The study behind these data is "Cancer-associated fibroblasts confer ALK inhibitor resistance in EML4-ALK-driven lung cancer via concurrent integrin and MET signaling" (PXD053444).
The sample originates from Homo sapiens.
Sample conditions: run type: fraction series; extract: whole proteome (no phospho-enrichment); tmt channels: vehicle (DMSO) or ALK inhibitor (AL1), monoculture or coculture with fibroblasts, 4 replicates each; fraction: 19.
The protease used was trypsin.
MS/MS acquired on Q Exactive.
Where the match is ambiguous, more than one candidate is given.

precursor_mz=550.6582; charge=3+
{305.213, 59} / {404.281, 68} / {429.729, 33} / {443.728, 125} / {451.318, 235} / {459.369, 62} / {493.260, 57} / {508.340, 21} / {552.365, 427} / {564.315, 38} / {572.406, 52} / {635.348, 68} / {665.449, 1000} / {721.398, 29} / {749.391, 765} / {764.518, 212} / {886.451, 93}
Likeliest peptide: (+304.21)-VC(+57.02)ANHVITK(+304.21)
ID confidence: 0.99
Competing matches: none
PTMs: a TMTpro tag on the N-terminus, carbamidomethylation on C2 and a TMTpro tag on K9
Elemental formula: C60[13C]14H126N16[15N]4O19S
Monoisotopic mass: 1648.9580 Da
Explained intensity: 95%
Bonds covered: 8 of 8
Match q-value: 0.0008
Annotated peaks: 305.213 = tag ion, 404.281 = b1, 443.728 = b5(2+), 451.318 = y1, 493.260 = b6(2+), 552.365 = y2, 564.315 = b2, 635.348 = b3, 665.449 = y3, 721.398 = a4, 749.391 = b4, 764.518 = y4, 886.451 = b5